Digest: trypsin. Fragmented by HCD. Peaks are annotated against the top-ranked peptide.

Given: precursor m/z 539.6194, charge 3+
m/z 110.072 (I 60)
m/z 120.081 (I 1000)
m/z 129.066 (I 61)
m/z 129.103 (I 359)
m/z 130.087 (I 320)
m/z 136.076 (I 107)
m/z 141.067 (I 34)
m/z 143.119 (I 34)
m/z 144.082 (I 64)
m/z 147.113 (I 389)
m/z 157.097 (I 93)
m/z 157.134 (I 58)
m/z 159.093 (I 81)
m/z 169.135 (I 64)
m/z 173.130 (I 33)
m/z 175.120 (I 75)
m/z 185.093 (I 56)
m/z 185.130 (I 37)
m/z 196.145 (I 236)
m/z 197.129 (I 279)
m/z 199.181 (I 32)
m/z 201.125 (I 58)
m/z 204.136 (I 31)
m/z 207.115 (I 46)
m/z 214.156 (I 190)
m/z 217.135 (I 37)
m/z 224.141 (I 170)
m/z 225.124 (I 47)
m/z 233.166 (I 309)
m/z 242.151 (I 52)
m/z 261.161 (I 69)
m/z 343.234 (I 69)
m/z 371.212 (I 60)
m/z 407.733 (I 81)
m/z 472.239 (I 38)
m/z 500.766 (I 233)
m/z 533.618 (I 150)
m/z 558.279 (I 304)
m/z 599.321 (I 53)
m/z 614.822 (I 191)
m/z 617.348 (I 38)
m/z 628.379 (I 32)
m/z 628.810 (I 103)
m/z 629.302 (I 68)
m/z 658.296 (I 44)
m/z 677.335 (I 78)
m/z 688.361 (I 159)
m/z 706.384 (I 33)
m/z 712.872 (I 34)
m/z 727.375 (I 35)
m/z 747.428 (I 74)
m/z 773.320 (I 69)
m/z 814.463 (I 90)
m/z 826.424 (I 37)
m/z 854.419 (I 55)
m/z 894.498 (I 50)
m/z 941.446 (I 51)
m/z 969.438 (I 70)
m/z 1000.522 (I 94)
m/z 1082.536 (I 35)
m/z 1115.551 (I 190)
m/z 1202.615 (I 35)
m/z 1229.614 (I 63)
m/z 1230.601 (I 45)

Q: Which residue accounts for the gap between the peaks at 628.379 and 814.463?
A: With a residue mass of 186.079, tryptophan (W) matches the gap of 186.084.

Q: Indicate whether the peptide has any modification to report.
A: None.

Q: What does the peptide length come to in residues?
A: 13 residues long.

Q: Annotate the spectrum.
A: y(1) +K (147.113), y(3) +PV (343.234), y(5) +RE (628.379), y(6) +W (814.463), y(6)^2+ (407.733), y(8) +GE (1000.522), y(8)^2+ (500.766), y(9) +D (1115.551), y(9)^2+ (558.279), y(10)^2+ +I (614.822), y(11)^2+ +F (688.361), b(2) +QL (242.151), y(1)-H2O (129.103), y(1)-NH3 (130.087), b(2)-H2O (224.141), b(2)-NH3 (225.124), b(3)-H2O (371.212), b(5)-H2O (599.321), b(10)-H2O^2+ (628.810), b(10)-NH3^2+ (629.302), b(11)-H2O^2+ (677.335), a(2) (214.156), prec-H2O^3+ (533.618), internal PV-CO (169.135), internal PV (197.129), internal LF-CO (233.166), internal LF (261.161), imm F (120.081), imm W (159.093)

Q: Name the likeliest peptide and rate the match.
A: QLFIDGEWREPVK (confidence 99%)